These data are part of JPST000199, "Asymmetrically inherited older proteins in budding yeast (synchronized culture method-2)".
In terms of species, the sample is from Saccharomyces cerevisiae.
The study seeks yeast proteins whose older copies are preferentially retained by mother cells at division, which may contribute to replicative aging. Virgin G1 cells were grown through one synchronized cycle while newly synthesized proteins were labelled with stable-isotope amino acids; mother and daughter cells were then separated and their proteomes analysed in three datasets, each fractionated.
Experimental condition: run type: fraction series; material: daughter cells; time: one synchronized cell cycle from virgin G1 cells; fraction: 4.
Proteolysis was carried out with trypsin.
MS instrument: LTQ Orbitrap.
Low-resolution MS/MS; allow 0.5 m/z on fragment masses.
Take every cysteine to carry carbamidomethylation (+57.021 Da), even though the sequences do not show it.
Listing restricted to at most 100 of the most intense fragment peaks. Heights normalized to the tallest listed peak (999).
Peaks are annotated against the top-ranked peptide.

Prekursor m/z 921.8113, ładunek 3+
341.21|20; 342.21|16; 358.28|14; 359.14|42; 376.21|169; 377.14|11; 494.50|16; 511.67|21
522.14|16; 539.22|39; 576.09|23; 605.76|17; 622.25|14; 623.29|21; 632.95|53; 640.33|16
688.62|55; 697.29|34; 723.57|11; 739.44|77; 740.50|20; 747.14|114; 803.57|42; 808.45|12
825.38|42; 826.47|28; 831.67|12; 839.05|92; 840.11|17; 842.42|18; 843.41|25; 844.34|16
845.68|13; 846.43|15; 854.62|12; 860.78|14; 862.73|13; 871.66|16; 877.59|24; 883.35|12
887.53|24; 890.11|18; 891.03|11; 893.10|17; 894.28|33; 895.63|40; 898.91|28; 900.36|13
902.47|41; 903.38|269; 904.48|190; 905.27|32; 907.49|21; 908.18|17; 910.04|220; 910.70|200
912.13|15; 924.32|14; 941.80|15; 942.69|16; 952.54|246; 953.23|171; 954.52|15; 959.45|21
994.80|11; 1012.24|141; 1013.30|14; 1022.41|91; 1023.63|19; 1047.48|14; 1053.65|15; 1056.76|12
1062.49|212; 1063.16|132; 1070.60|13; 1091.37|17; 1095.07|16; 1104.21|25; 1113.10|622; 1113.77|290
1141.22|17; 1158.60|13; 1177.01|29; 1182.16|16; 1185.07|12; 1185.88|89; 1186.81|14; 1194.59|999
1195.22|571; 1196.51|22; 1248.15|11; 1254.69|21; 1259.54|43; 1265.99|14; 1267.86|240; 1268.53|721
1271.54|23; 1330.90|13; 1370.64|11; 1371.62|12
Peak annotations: y7+ at 739.44; y10+ +PAD at 1022.41; y10++ at 511.67; y19++ at 1012.24; y20++ +T at 1062.49; y21++ +T at 1113.10; y22++ +Y at 1194.59; y23++ +F at 1268.53; b3+ +NNF at 376.21; b4+ +Y at 539.22; b8+ at 953.23; b13++ at 747.14; y9-H2O+ at 907.49; y21-H2O++ at 1104.21; y22-H2O++ at 1185.88; b3-NH3+ at 359.14; b5-NH3+ at 623.29; b3+ 13C at 377.14; y7+ 13C at 740.50
Putative peptide: NNFYTTLVQAIVENK[Label:13C(6)]PADSSPDLSK[Label:13C(6)]
Chance of being right: 99%
Modified residues: a heavy SILAC label on K15 and a heavy SILAC label on K25
Formula: C109[13C]12H191N31O42
Explained intensity: 48%
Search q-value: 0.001
Source protein: Alpha-1,2-mannosyltransferase MNN5 (MNN5, P46982)
Protein's organism: Saccharomyces cerevisiae
Observed mass: 2762.412 Da
Order not fixed by the main ion series: L7-V8, Q9-E13, N14-K15, P16-D18, S19-K25